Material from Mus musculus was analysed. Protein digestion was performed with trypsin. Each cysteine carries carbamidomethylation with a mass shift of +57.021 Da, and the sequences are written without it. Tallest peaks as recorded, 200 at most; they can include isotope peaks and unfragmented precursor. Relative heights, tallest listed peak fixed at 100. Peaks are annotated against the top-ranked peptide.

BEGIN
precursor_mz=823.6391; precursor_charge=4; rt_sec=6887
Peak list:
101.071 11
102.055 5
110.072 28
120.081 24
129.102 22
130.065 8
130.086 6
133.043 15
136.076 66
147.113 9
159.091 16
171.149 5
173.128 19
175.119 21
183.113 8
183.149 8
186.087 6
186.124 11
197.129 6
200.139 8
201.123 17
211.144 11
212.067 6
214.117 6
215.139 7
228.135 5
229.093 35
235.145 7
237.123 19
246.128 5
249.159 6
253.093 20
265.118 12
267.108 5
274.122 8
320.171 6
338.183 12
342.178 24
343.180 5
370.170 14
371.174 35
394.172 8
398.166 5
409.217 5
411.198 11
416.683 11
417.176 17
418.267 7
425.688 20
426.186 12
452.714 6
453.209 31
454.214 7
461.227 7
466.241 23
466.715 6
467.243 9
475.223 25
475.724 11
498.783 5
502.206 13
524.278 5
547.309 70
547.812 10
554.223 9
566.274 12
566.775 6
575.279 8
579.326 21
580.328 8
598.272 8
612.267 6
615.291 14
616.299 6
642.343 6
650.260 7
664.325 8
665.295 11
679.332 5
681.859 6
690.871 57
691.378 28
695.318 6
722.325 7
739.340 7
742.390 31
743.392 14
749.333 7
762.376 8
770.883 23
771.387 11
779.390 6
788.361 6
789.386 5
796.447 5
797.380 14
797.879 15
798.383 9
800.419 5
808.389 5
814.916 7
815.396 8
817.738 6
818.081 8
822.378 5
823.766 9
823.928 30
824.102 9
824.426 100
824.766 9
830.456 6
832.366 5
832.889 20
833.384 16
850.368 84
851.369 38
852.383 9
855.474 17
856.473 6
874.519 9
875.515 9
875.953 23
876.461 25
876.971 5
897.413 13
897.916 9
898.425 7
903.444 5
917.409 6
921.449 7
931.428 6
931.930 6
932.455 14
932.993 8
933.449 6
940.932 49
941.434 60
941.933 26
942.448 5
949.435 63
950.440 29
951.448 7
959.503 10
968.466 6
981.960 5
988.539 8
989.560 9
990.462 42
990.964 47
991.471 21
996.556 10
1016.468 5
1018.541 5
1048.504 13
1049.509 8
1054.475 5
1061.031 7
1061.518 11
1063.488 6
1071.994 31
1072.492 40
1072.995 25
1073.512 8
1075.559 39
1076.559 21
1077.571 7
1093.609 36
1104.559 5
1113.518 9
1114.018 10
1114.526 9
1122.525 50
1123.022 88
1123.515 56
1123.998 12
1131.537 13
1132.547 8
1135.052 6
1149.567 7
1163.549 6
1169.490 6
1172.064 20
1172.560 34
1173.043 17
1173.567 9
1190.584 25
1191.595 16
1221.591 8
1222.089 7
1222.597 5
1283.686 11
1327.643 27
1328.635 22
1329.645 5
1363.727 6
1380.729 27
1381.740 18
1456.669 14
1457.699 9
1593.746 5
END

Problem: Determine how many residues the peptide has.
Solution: The peptide is 29 residues long.

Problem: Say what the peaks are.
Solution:
| m/z | ion |
|---|---|
| 101.071 | imm Q |
| 102.055 | imm E |
| 110.072 | imm H |
| 120.081 | imm F |
| 136.076 | imm Y |
| 173.128 | a2 |
| 175.119 | y1 |
| 183.113 | b2-H2O |
| 186.087 | internal-GQ |
| 200.139 | internal-QV-CO |
| 201.123 | b2 |
| 228.135 | internal-QV |
| 237.123 | internal-TY-CO |
| 253.093 | internal-HD |
| 265.118 | internal-TY |
| 267.108 | internal-HE |
| 320.171 | b3-H2O |
| 338.183 | b3 |
| 398.166 | internal-PDGQ |
| 409.217 | y3 |
| 416.683 | b8-H2O²⁺ |
| 417.176 | b8-NH3²⁺ |
| 425.688 | b8²⁺ |
| 426.186 | b8²⁺ iso1 |
| 453.209 | b4 |
| 454.214 | b4 iso1 |
| 466.241 | y4 |
| 466.715 | b9-NH3²⁺ |
| 467.243 | y4 iso1 |
| 475.223 | b9²⁺ |
| 475.724 | b9²⁺ iso1 |
| 566.274 | b11-H2O²⁺ |
| 566.775 | b11-H2O²⁺ iso1 |
| 575.279 | b11²⁺ |
| 579.326 | y5 |
| 580.328 | y5 iso1 |
| 664.325 | y11²⁺ |
| 665.295 | b6 |
| 742.390 | y6 |
| 743.392 | y6 iso1 |
| 788.361 | y13-H2O²⁺ |
| 797.380 | y13²⁺ |
| 797.879 | y13²⁺ iso1 |
| 798.383 | y13²⁺ iso2 |
| 822.378 | a8 |
| 832.366 | b8-H2O |
| 832.889 | y14²⁺ |
| 833.384 | y14²⁺ iso1 |
| 850.368 | b8 |
| 851.369 | b8 iso1 |
| 855.474 | y7 |
| 856.473 | y7 iso1 |
| 897.413 | y15²⁺ |
| 897.916 | y15²⁺ iso1 |
| 898.425 | y15²⁺ iso2 |
| 931.428 | b9-H2O |
| 940.932 | y16²⁺ |
| 941.434 | y16²⁺ iso1 |
| 941.933 | y16²⁺ iso2 |
| 949.435 | b9 |
| 950.440 | b9 iso1 |
| 951.448 | b9 iso2 |
| 981.960 | y17-NH3²⁺ |
| 990.462 | y17²⁺ |
| 990.964 | y17²⁺ iso1 |
| 991.471 | y17²⁺ iso2 |
| 1018.541 | y8 |
| 1048.504 | b10 |
| 1049.509 | b10 iso1 |
| 1063.488 | y18-NH3²⁺ |
| 1071.994 | y18²⁺ |
| 1072.492 | y18²⁺ iso1 |
| 1072.995 | y18²⁺ iso2 |
| 1075.559 | y9 |
| 1076.559 | y9 iso1 |
| 1077.571 | y9 iso2 |
| 1113.518 | y19-H2O²⁺ |
| 1114.018 | y19-H2O²⁺ iso1 |
| 1114.526 | y19-H2O²⁺ iso2 |
| 1122.525 | y19²⁺ |
| 1123.022 | y19²⁺ iso1 |
| 1123.515 | y19²⁺ iso2 |
| 1131.537 | b11-H2O |
| 1132.547 | b11-H2O iso1 |
| 1149.567 | b11 |
| 1163.549 | y20-NH3²⁺ |
| 1172.064 | y20²⁺ |
| 1172.560 | y10-H2O |
| 1173.567 | y10-H2O iso1 |
| 1190.584 | y10 |
| 1191.595 | y10 iso1 |
| 1221.591 | y21²⁺ |
| 1222.089 | y21²⁺ iso1 |
| 1222.597 | y21²⁺ iso2 |
| 1327.643 | y11 |
| 1328.635 | y11 iso1 |
| 1329.645 | y11 iso2 |
| 1456.669 | y12 |
| 1593.746 | y13 |

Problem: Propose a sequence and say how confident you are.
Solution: SLHDPDGQVVTYVSEAHEHDGYLYLGSFR (confident, 99%)

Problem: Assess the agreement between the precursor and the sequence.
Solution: m/z (calc) = 823.6390; error = +0.1 ppm.

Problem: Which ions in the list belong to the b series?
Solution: b2, b3, b4, b6, b8, b9, b10 and b11.

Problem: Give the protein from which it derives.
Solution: Adipocyte plasma membrane-associated protein (Apmap, Q9D7N9), residues 375 to 403.